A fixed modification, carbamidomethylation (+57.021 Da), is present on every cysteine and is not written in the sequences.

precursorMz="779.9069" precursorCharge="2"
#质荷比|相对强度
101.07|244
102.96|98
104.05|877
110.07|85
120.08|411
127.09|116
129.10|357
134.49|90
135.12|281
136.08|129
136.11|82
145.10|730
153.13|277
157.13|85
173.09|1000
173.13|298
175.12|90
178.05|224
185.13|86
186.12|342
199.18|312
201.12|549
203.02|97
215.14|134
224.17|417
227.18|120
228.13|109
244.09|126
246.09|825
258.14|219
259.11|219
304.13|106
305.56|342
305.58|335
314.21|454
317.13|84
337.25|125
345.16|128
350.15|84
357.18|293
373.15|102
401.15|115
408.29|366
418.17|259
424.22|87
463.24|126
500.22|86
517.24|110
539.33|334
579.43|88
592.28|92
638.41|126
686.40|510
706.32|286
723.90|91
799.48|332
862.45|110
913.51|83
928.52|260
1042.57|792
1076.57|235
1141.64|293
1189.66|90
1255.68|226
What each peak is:
y1: 153.13
y2: 224.17
y3: 337.25
y4: 408.29
y5: 539.33
y6: 686.40
y7: 799.48
y8: 928.52
y9: 1042.57
y10: 1141.64
y11: 1255.68
b2: 173.09
b3: 304.13
b4: 418.17
b5: 517.24
y1-H2O: 135.12
y1-NH3: 136.11
b4-NH3: 401.15
b5-NH3: 500.22
a2: 145.10
internal AI-CO: 157.13
internal AI: 185.13
internal NE: 244.09
internal MN: 246.09
internal AMN: 317.13
internal MNV: 345.16
internal FMA: 350.15
internal NEI: 357.18
internal IFMA: 463.24
immonium M: 104.05
immonium F: 120.08
Possible identities: {"TAMNVNEIFMAIAK[+6.0201]": 0.99}
Formula: C62[13C]6H113N17O20S2 | Theoretical neutral mass: 1557.7991 Da | Share of listed intensity explained: 61% | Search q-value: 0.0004 | Protein: Ras-related protein Rab-5C (Rab5c, P35278) | Protein positions: 167-180 | Organism: Mus musculus | Observed mass: 1557.799 Da | Order not fixed by the main ion series: T1-A2

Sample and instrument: This one is from Mus musculus. Recorded for this sample: treatment: pulsed SILAC heavy lysine diet. The digestion used trypsin. Fragmentation = HCD.